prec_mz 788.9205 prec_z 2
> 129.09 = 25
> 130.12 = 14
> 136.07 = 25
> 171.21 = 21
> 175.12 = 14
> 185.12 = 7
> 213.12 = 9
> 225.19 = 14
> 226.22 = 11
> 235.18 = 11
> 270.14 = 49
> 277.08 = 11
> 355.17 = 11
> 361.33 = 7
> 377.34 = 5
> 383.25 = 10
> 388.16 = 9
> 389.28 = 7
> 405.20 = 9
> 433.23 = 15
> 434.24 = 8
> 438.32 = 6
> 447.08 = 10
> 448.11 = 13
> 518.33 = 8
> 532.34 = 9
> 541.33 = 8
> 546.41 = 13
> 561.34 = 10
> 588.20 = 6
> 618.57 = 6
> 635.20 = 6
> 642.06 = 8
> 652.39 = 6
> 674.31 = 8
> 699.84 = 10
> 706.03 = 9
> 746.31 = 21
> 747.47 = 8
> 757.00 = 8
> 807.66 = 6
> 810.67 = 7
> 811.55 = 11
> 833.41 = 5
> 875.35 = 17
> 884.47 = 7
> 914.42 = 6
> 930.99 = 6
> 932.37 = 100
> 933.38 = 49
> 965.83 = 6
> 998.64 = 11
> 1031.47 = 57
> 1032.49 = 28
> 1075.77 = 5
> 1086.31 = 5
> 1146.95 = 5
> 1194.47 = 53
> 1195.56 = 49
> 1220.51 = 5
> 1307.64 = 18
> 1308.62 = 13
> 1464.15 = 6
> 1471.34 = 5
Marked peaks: 932.37 -> y9; 1031.47 -> y10; 1194.47 -> y11; 933.38 -> y9 M+1; 1195.56 -> y11 M+1; 270.14 -> b3; 1032.49 -> y10 M+1; 136.07 -> Imm-Y; 171.21 -> b2; 746.31 -> y7; 1307.64 -> y12; 875.35 -> y8; 175.12 -> y1; 448.11 -> y4; 1308.62 -> y12 M+1; 546.41 -> b5; 355.17 -> a4; 383.25 -> b4; 561.34 -> y5; 674.31 -> a7; 747.47 -> y7 M+1; 518.33 -> a5; 914.42 -> y9-H2O; 438.32 -> y8 2+
Call: IGVLYVGEGQIGSER
Confidence in the match: very strong
Modified residues: none
Elemental formula: C69H113N19O23
Mass error: +0.5 ppm
Matched intensity: 64%
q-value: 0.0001
Species: Xenopus laevis
Measured neutral mass: 1575.826 Da
Order not fixed by the main ion series: I1-G2, G9-Q10, G12-E14

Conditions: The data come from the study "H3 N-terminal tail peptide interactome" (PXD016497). The sample material stems from Xenopus laevis. The study asks why the histone variant H3.3, and in particular its serine 31, is required for Xenopus gastrulation. Biotinylated H3.3 N-terminal tail peptides (wild type, S31A, phospho-mimic S31D) were used as baits in pull-downs from interphase or mitotic Xenopus egg extracts to identify proteins attracted or repelled by the S31 change. Recorded for this sample: material: egg extract; extract: biotinylated H3.3 N-terminal tail peptide pull-down, streptavidin beads. The proteins had been digested by trypsin. Instrument: Orbitrap Fusion (fragmentation by HCD). Fragment masses are of low resolution, good to about 0.5 m/z.